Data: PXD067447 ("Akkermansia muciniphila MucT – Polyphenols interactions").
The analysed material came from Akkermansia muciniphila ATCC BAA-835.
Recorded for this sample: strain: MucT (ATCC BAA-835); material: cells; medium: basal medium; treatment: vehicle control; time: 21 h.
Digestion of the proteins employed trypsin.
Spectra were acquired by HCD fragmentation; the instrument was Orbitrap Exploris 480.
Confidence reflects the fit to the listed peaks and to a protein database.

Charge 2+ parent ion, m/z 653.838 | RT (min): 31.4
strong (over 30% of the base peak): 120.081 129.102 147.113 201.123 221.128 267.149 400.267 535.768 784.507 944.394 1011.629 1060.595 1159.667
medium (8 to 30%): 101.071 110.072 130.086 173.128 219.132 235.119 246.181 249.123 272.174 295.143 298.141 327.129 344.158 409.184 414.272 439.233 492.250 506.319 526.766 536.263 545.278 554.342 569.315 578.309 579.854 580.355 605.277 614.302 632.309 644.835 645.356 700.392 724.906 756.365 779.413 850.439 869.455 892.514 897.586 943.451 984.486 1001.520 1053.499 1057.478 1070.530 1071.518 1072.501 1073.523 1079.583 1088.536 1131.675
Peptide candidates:
* QSQLKGMLDSLS, 90%
Modifications: none
Theoretical neutral mass: 1305.6599 Da
Share of listed intensity explained: 24%
Bond coverage: 4 of 11
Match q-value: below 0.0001
Species: Akkermansia muciniphila
Annotation: 101.071 a_1; 201.123 y_2-H2O; 219.132 y_2; 327.129 b_3-NH3; 344.158 b_3; 439.233 b_4-H2O; 492.250 b_9-H2O 2+; 535.768 b_10-H2O 2+; 536.263 b_10-NH3 2+; 644.835 p-H2O 2+; 756.365 b_7-NH3; 850.439 y_8; 869.455 b_8-NH3; 984.486 b_9-NH3; 1001.520 b_9; 1070.530 b_10-H2O; 1071.518 b_10-NH3; 1088.536 b_10
Likely co-fragmented peptide: FFNLTRLPAVK, charge 2, m/z 653.39; its peaks: 147.113 y_1; 246.181 y_2; 295.143 b_2; 414.272 y_4; 784.507 y_7; 897.586 y_8; 1011.629 y_9; 1060.595 b_9; 1159.667 b_10